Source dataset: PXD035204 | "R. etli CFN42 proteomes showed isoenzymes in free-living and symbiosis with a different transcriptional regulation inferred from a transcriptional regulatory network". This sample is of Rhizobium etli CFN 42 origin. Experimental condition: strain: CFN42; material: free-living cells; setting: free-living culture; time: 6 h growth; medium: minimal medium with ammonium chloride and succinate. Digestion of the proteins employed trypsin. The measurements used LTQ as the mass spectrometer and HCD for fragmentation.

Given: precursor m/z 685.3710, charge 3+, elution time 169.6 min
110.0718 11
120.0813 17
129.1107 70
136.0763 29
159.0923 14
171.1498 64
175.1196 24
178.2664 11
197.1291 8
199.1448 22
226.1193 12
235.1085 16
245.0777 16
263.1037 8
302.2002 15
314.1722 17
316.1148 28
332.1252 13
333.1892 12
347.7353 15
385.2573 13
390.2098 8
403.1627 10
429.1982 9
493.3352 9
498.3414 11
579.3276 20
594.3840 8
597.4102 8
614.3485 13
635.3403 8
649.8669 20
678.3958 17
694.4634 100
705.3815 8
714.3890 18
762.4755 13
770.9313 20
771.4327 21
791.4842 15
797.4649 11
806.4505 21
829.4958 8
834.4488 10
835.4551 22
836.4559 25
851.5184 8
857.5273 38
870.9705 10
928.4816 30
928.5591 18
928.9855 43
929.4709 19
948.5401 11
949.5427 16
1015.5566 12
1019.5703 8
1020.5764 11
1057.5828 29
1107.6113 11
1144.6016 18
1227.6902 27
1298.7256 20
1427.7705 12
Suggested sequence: VVDEALEAGIEHLVFVTGR 50%; VVDEAIEAGIEHLVFVTGR 50%
The sequence fits with Ile and with Leu.
Annotation for the leading candidate: 171.15 = a2+ | 928.99 = y17++ isotope | 928.48 = y17++ | 1057.58 = y9+ | 316.11 = int. DEA | 1227.69 = y11+ | 175.12 = y1+ | 199.14 = b2+ | 771.43 = y14++ isotope | 806.45 = y15++ | 1298.73 = y12+ | 649.87 = y12++ | 770.93 = y14++ | 579.33 = y5+ | 714.39 = y13++ | 678.40 = y6+ | 314.17 = b3+ | 120.08 = imm. F | 791.48 = y7+ | 614.35 = y11++ | 1427.77 = y13+ | 333.19 = y3+ | 110.07 = imm. H | 870.97 = y16++ | 429.20 = int. DEAL | 705.38 = y13-H2O++